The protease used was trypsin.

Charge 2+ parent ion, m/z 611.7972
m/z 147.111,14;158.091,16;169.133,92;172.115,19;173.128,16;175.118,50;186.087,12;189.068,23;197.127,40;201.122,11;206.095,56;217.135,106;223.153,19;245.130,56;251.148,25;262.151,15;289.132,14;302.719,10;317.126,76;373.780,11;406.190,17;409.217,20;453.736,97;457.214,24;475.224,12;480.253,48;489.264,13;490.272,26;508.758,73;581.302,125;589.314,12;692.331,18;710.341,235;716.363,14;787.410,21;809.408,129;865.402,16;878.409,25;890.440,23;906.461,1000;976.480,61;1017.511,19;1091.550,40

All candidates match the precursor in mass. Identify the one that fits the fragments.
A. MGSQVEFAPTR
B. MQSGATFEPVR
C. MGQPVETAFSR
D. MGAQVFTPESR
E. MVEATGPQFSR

MGQPVETAFSR (C). Compare the matched b and y ions: 3 for A, 2 for B, 12 for C, 4 for D and 4 for E.

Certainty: firm
Fragment matches: 175.118 (y1+), 262.151 (y2+), 409.217 (y3+), 480.253 (y4+), 581.302 (y5+), 710.341 (y6+), 809.408 (y7+), 906.461 (y8+), 453.736 (y8++), 1091.550 (y10+), 189.068 (b2+), 317.126 (b3+), 158.091 (y1-NH3+), 692.331 (y6-H2O+), 508.758 (y9-H2O++), 289.132 (a3+), 169.133 (internal PV-CO), 186.087 (internal GQ), 197.127 (internal PV)